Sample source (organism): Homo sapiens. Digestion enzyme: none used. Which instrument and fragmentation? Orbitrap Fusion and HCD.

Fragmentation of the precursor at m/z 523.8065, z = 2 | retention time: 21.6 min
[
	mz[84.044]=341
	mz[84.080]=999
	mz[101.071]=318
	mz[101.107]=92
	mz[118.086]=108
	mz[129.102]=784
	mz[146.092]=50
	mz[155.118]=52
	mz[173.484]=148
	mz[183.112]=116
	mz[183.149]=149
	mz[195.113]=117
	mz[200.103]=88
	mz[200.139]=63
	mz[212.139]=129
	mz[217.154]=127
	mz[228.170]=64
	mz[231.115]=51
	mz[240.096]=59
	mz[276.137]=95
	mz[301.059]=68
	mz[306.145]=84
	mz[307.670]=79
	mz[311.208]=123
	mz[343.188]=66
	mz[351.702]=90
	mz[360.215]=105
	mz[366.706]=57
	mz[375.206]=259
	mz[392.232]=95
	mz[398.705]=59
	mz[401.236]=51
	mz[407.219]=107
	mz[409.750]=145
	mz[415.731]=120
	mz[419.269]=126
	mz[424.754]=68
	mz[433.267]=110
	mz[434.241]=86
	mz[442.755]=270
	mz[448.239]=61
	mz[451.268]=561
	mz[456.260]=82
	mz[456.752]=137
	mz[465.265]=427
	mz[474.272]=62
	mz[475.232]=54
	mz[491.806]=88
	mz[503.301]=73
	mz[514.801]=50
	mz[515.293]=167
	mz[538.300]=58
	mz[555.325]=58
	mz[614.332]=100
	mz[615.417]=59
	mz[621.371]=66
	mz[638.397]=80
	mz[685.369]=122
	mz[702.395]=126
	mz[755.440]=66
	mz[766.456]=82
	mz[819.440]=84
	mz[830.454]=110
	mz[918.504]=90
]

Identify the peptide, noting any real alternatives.
1. KVM[+15.9949]KAQQVV 99%

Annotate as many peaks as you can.
118.086 y1
217.154 y2
819.440 y7
918.504 y8
228.170 b2
375.206 b3
503.301 b4
702.395 b6
351.702 b6^2
830.454 b7
415.731 b7^2
465.265 b8^2
755.440 y7-CH4SO
311.208 b3-CH4SO
638.397 b6-CH4SO
685.369 b6-NH3
343.188 b6-NH3^2
766.456 b7-CH4SO
407.219 b7-NH3^2
456.260 b8-H2O^2
456.752 b8-NH3^2
101.107 a1
491.806 prec-CH4SO^2
514.801 prec-H2O^2
515.293 prec-NH3^2
475.232 int. M[+15.9949]KAQ
84.044 imm Q-NH3
84.080 imm K-NH3
101.071 imm Q

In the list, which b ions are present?
b2, b3, b4, b6, b7 and b8.

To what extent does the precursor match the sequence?
By calculation the m/z is 523.8050, which means an error of +2.9 ppm.

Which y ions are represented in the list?
y1, y2, y7 and y8.